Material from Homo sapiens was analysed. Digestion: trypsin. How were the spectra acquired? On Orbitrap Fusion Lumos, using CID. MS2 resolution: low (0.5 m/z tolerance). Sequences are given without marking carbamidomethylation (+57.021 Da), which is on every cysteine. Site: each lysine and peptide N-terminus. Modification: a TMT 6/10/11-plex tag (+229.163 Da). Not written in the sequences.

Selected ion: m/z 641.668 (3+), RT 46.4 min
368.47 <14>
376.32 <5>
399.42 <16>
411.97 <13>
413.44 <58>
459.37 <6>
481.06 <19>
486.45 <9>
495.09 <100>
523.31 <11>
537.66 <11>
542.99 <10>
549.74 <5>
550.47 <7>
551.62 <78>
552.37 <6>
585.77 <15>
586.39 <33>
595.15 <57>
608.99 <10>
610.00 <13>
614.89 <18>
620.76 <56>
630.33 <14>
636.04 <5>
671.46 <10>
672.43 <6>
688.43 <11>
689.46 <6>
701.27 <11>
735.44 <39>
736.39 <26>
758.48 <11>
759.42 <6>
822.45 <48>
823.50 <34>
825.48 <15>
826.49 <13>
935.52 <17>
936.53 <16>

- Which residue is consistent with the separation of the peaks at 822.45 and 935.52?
  The peaks are 113.07 apart, matching leucine or isoleucine (L/I) with residue mass 113.08.

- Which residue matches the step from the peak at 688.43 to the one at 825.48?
  The interval measures 137.05 and matches histidine (H), residue mass 137.06.

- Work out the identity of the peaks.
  {"y1 +K": 376.32, "y2 +M(+15.99)": 523.31, "y4 +PD": 735.44, "y4²⁺": 368.47, "y5 +S": 822.45, "y5²⁺": 411.97, "y6 +I": 935.52, "y7²⁺ +Y": 549.74, "b4": 688.43, "b5 +H": 825.48, "b5²⁺": 413.44, "b6²⁺ +Y": 495.09, "b7²⁺ +I": 551.62, "b8²⁺ +S": 595.15, "b10²⁺ +PD": 701.27, "y6-H2O²⁺": 459.37, "b4-NH3": 671.46, "parent-H2O³⁺": 636.04, "b4 iso1": 689.46}

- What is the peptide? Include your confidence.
  ICANHYISPDM(+15.99)K
Confidence: 99%
Other candidates: none found

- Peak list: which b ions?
  b4, b5, b6, b7, b8 and b10.

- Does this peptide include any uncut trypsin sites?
  Missed sites: 0.

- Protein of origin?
  E3 SUMO-protein ligase RanBP2 (RANBP2, P49792), residues 1242 to 1253.

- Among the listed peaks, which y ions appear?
  y1, y2, y4, y5, y6 and y7.